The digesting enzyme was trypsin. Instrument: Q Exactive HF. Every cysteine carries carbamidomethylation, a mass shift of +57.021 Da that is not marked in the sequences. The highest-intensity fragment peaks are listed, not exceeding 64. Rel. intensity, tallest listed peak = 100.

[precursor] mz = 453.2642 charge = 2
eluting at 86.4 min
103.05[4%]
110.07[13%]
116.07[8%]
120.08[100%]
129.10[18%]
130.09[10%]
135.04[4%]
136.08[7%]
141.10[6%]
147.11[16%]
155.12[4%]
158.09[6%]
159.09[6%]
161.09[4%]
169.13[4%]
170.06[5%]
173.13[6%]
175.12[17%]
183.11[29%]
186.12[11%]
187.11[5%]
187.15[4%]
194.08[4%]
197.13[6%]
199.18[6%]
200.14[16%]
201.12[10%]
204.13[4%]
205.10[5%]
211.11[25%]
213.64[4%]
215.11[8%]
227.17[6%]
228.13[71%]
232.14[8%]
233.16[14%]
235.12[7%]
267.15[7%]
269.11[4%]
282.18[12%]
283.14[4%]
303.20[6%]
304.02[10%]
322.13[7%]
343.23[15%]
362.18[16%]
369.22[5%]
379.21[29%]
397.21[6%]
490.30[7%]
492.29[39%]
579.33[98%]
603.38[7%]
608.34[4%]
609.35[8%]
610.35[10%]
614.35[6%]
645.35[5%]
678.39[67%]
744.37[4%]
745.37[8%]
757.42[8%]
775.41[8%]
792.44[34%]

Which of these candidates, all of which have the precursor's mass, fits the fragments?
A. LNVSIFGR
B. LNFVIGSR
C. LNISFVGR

LNVSIFGR (A). b and y ions matched: 8 for A, 4 for B and 5 for C.

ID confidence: 0.99
Labelled peaks:
120.08 immonium F
158.09 y1-17
173.13 int(SI-28)
175.12 y1
183.11 int(SI-18)
187.11 int(VS)
200.14 a2
201.12 int(SI)
205.10 int(FG)
211.11 b2-17
215.11 y2-17
228.13 b2
232.14 y2
362.18 y3-17
379.21 y3
397.21 b4-17
492.29 y4
579.33 y5
678.39 y6
775.41 y7-17
792.44 y7